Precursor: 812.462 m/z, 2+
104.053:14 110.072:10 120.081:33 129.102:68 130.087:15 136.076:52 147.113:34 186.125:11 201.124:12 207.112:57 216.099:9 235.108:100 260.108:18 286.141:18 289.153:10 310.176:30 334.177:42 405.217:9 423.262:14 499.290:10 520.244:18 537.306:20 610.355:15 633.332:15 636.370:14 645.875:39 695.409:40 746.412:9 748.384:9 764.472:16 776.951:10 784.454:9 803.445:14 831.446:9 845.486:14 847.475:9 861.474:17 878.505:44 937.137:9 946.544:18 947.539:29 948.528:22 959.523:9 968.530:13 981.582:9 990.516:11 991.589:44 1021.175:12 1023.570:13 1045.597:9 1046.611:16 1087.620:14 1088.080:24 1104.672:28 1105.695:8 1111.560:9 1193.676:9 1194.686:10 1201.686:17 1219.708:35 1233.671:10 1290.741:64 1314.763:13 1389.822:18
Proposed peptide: AYVADLLNKVNLYK
Estimated probability: 99%
Also possible: nothing close
Mods: none | Theoretical neutral mass: 1622.9032 Da | Explained intensity: 69% | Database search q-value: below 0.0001 | Observed mass: 1622.909 Da
Marked peaks: y1-H2O (129.102), y1-NH3 (130.087), Y immonium (136.076), y1 (147.113), a2 (207.112), b2 (235.108), int VAD (286.141), y2 (310.176), b3 (334.177), b4 (405.217), y3 (423.262), b5 (520.244), y4 (537.306), y10++ (610.355), b6 (633.332), y5 (636.370), y11++ (645.875), y12++ (695.409), b7 (746.412), y6 (764.472), y13++ (776.951), p-H2O++ (803.445), y7-NH3 (861.474), y7 (878.505), y8 (991.589), b10 (1087.620), y9 (1104.672), y10-H2O (1201.686), y10 (1219.708), y11 (1290.741), b12 (1314.763), y12 (1389.822)

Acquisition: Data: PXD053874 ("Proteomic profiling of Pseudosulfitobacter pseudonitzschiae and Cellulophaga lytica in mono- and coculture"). Species listed for the study: Cellulophaga lytica and Pseudosulfitobacter pseudonitzschiae. Sample details: material: cells from agar colonies; medium: RMAR agar (1.2% agar). Peptides were generated by digestion with trypsin. MS/MS on Orbitrap Exploris 480, fragmentation by HCD.